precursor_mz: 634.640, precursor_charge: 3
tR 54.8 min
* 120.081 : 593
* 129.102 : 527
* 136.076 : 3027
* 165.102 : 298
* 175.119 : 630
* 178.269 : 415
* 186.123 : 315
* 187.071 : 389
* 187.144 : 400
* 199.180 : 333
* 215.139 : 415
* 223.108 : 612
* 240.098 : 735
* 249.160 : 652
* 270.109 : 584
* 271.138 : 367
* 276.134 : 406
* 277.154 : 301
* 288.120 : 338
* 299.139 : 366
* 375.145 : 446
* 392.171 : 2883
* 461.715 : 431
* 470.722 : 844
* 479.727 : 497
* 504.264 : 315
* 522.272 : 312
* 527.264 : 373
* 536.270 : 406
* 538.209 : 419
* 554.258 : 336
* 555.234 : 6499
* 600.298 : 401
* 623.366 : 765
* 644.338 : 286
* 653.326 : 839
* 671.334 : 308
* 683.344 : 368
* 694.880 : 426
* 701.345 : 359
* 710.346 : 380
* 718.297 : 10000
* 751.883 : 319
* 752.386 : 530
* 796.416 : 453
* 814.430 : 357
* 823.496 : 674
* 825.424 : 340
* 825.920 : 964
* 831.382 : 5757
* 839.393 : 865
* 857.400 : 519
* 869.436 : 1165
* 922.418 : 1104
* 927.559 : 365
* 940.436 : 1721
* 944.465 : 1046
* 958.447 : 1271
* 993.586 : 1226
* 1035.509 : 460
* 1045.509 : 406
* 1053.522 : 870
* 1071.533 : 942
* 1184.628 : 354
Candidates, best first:
  EQGKEVGETLLYYGC(cam)R, probability 99%
Elemental formula: C82H128N22O28S
Calculated monoisotopic mass: 1900.8989 Da
Intensity explained: 74%
Cleavages seen: 8 of 15
Source protein: NADPH--cytochrome P450 reductase (Por, P37040)
Protein positions: 552-567
Taxon: Mus musculus
Observed mass: 1900.898 Da
Peak annotations: y1 = 175.119, y3 = 392.171, y4 = 555.234, y5 = 718.297, y6 = 831.382, y7 = 944.465, y8 = 1045.509, b6 = 671.334, b8 = 857.400, b9 = 958.447, b9++ = 479.727, b10 = 1071.533, b10++ = 536.270, y3-NH3 = 375.145, y4-NH3 = 538.209, b2-H2O = 240.098, b5-H2O = 554.258, b6-H2O = 653.326, b7-H2O = 710.346, b8-H2O = 839.393, b9-H2O = 940.436, b9-H2O++ = 470.722, b10-H2O = 1053.522, b10-H2O++ = 527.264, int(GK) = 186.123, int(GE) = 187.071, int(TL-CO) = 187.144, int(TL) = 215.139, int(LY-CO) = 249.160, int(GET-H2O) = 270.109, int(LY) = 277.154, int(GET) = 288.120, Y immonium = 136.076

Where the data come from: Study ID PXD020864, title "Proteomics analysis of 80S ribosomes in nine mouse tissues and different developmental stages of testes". The specimen is from Mus musculus. Digestion protease: trypsin. Instrument: Orbitrap Fusion Lumos, HCD.